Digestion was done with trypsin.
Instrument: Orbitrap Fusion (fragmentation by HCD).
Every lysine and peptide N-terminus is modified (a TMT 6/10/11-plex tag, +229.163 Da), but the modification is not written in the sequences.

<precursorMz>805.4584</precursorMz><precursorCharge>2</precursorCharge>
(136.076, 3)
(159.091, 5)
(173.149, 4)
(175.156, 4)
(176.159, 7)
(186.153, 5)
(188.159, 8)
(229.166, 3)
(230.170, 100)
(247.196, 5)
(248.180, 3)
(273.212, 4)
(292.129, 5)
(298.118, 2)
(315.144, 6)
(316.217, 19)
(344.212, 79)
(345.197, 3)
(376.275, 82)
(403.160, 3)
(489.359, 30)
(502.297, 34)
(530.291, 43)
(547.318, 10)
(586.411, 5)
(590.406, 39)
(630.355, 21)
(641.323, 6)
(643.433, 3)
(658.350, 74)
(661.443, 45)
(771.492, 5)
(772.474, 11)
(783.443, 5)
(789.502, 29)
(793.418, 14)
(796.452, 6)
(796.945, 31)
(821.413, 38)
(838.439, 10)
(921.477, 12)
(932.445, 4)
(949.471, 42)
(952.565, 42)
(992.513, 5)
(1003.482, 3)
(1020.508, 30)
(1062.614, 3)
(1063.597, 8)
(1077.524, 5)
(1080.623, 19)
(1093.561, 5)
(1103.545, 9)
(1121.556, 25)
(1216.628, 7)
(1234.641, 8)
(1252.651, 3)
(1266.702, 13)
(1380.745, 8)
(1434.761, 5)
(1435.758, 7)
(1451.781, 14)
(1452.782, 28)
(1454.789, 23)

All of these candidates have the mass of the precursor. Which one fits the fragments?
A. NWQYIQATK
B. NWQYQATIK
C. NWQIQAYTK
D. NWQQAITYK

Pick B, NWQYQATIK.

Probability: 99%
Fragment annotation:
136.076,imm Y
159.091,imm W
230.170,whole tag
292.129,int QY
315.144,int WQ
316.217,a(1)
344.212,b(1)
376.275,y(1)
489.359,y(2)
502.297,a(2)
530.291,b(2)
590.406,y(3)
630.355,a(3)
641.323,b(3)-NH3
643.433,y(4)-H2O
658.350,b(3)
661.443,y(4)
771.492,y(5)-H2O
772.474,y(5)-NH3
789.502,y(5)
793.418,a(4)
796.452,p-H2O++
796.945,p-NH3++
821.413,b(4)
921.477,a(5)
932.445,b(5)-NH3
949.471,b(5)
952.565,y(6)
992.513,a(6)
1003.482,b(6)-NH3
1020.508,b(6)
1062.614,y(7)-H2O
1063.597,y(7)-NH3
1080.623,y(7)
1093.561,a(7)
1103.545,b(7)-H2O
1121.556,b(7)
1216.628,b(8)-H2O
1234.641,b(8)
1266.702,y(8)